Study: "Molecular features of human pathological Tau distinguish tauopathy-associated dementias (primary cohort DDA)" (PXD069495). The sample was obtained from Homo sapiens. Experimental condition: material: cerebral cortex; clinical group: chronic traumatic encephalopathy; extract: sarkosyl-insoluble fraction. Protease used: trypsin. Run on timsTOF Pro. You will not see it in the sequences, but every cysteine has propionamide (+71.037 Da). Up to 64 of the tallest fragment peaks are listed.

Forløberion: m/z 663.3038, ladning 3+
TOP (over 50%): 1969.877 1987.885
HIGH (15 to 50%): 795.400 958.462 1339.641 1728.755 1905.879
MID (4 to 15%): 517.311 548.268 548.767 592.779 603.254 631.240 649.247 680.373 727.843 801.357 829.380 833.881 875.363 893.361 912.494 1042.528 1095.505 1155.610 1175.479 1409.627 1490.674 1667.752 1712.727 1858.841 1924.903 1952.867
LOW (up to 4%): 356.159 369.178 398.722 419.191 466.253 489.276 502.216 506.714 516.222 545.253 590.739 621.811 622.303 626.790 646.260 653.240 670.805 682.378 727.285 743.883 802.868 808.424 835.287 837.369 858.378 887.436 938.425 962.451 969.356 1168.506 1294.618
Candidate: EKEM(+15.99)DPFHYDYQTLR
Estimated confidence: 99%
Molecular formula: C88H126N22O29S
Monoisotopic mass: 1986.8782 Da
Share of listed intensity explained: 50%
Bond coverage: 9 of 14
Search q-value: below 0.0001
From protein: FXYD domain-containing ion transport regulator 6 (FXYD6, Q9H0Q3)
Location: 24-38
Precursor neutral mass: 1986.890 Da
Order not shown by the fragments: K2-E3, P6-F7, Q12-R15
Fragment assignments: b3-H2O at 369.178 | b8-H2O++ at 506.714 | y4 at 517.311 | PFHY internal at 545.253 | y8++ at 548.268 | y8++ 13C at 548.767 | b5-H2O at 631.240 | b10-NH3++ at 646.260 | b5 at 649.247 | y5 at 680.373 | b11-H2O++ at 727.285 | y11++ at 727.843 | y6 at 795.400 | y12++ at 801.357 | b7-H2O at 875.363 | b7 at 893.361 | y7 at 958.462 | b9-H2O at 1175.479 | y10 at 1339.641 | y13-H2O at 1712.727 | y14 at 1858.841 | prec at 1987.885